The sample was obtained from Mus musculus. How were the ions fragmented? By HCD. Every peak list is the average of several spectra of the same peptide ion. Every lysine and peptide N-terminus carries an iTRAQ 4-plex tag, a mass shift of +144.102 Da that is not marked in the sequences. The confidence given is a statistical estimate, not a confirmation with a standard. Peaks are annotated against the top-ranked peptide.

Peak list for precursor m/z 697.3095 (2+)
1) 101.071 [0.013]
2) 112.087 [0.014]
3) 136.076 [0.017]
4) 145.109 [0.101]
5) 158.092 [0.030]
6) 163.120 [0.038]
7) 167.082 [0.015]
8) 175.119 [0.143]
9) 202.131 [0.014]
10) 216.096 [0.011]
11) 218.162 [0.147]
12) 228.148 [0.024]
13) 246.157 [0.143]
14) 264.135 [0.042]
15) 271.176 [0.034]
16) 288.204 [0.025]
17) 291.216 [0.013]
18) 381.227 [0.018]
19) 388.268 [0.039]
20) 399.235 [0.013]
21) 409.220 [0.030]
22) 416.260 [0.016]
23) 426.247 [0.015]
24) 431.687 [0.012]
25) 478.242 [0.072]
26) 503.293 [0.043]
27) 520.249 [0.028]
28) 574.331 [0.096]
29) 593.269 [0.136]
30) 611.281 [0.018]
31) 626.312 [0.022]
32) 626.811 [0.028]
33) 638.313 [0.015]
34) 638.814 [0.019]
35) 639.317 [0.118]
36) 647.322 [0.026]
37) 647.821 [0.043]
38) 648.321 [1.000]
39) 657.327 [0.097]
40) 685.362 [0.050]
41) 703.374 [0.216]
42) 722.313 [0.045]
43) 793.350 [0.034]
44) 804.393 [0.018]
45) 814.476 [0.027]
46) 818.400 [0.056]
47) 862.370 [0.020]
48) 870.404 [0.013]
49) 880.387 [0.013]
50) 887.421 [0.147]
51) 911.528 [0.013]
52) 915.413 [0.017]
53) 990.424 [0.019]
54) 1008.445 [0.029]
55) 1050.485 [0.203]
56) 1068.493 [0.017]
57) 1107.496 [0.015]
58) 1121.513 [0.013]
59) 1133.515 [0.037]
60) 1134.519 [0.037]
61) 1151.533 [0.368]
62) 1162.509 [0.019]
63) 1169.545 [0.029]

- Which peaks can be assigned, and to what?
  y1 +R (175.119); y2 +L (288.204); y3 +Q (416.260); y4 +S (503.293); y5 +A (574.331); y6 +E (703.374); y7 +D (818.400); b1 +T (246.157); b2 +Y (409.220); y1-NH3 (158.092); y2-NH3 (271.176); y3-NH3 (399.235); y6-H2O (685.362); y8-H3PO4 (887.421); y9-H3PO4 (1050.485); b3-H3PO4 (478.242); b4-H3PO4 (593.269); b5-H3PO4 (722.313); b6-H3PO4 (793.350); b7-H3PO4 (880.387); b8-H3PO4 (1008.445); a1 (218.162); a2 (381.227); parent-H3PO4++ (648.321); internal-SQ (216.096); imm Q (101.071); imm R-NH3 (112.087); imm Y (136.076); cleaved tag (145.109)

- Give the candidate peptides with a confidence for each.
  TYS(+79.97)DEASQLR
ID confidence: very high
Alternative assignments: -

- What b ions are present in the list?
  b1 and b2.

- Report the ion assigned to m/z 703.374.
  At m/z 703.374: y6, corresponding to the last 6 residues (EASQLR), charge 1+.